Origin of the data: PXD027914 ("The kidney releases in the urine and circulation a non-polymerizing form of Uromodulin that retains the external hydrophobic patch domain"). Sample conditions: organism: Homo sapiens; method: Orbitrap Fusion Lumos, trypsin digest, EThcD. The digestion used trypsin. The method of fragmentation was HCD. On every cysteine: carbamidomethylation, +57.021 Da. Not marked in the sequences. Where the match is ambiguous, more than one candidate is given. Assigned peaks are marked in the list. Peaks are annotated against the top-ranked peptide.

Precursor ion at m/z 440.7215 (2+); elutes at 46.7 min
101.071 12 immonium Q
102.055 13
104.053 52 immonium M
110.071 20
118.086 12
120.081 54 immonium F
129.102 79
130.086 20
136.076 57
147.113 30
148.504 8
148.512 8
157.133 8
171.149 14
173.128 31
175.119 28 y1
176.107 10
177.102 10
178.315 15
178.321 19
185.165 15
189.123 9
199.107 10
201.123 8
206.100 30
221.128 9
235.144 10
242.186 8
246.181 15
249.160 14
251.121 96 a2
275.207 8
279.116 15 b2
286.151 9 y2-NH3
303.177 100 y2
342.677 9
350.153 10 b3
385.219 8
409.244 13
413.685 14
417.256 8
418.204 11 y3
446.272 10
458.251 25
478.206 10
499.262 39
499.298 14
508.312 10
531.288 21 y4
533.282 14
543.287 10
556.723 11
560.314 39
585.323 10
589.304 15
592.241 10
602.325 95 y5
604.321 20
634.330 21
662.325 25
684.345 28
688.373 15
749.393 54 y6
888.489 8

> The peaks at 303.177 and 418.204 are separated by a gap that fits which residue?
Delta = 115.027; match: aspartate (D) (residue mass 115.027).

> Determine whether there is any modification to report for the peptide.
No, none to report.

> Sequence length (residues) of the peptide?
Residue count: 7.

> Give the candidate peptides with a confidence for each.
MFALDQR, probability 99%